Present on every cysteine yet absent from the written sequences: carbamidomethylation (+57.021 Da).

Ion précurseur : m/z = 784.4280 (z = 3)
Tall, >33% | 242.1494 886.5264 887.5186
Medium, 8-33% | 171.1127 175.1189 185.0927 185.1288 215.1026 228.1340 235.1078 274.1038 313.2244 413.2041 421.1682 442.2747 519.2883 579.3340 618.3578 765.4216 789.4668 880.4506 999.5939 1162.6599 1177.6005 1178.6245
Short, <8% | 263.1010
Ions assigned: 175.12 = y1; 442.27 = y4; 579.33 = y5; 789.47 = y7; 886.53 = y8; 999.59 = y9; 1162.66 = y10; 185.13 = b2; 242.15 = b3; 171.11 = internal VA; 215.10 = internal DV; 228.13 = internal AGV; 235.11 = internal FD-CO; 263.10 = internal FD
Ranked matches:
  LAGVADMGFDVLYLPPIHPIGR - very likely
Elemental formula: C110H171N27O28S
Calculated mass: 2350.2508 Da
Precursor mass error: +4.8 ppm
Explained intensity: 56%
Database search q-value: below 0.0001
Observed mass: 2350.262 Da
Stretches of unproven order: L1-A2, V4-L12, P16-I17, P19-G21
Apparently also in the isolation window: SADFFDVETYPSIDFVSTGVR [z=3] - 274.10 = b3; 421.17 = b4; 519.29 = y5; 618.36 = y6; 765.42 = y7; 880.45 = y8

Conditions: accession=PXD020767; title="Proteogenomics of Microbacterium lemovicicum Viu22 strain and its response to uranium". Derived from Microbacterium sp. LEw-1055. Recorded for this sample: strain: Viu22. For digestion, trypsin was used. Data were collected on Q Exactive HF.